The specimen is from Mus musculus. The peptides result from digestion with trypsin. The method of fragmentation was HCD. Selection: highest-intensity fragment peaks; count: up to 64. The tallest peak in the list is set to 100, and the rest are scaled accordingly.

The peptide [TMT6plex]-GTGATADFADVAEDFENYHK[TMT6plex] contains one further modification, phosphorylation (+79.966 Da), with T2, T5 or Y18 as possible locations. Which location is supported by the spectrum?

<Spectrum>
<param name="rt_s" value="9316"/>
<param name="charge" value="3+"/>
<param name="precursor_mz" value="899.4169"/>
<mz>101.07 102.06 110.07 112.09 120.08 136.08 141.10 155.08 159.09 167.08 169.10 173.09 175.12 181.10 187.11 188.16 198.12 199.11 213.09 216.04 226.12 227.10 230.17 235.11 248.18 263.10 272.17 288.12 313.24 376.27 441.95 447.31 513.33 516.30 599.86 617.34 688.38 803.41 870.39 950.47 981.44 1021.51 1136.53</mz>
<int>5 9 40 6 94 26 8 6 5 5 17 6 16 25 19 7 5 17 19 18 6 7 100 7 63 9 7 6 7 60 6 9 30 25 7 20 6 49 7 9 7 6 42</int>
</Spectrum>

Y18 fits b5 at 617.34, b7 at 803.41 and b10 at 1136.53; the alternative, T5, fails to. b4 at 516.30, b7 at 803.41 and b10 at 1136.53 can be explained by Y18 but not by T2. The residue carrying it is Y18: [TMT6plex]-GTGATADFADVAEDFENY[Phospho]HK[TMT6plex].

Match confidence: 0.99
Peak annotations: 102.06 = Imm-E, 110.07 = Imm-H, 120.08 = Imm-F, 136.08 = Imm-Y, 155.08 = internal AT-H2O, 173.09 = internal AT, 216.04 = Imm-Y(ph), 230.17 = intact tag, 235.11 = internal DF-CO, 263.10 = internal DF, 288.12 = internal TAD, 376.27 = y1, 513.33 = y2, 516.30 = b4, 617.34 = b5, 688.38 = b6, 803.41 = b7, 950.47 = b8, 981.44 = y5-H2O, 1021.51 = b9, 1136.53 = b10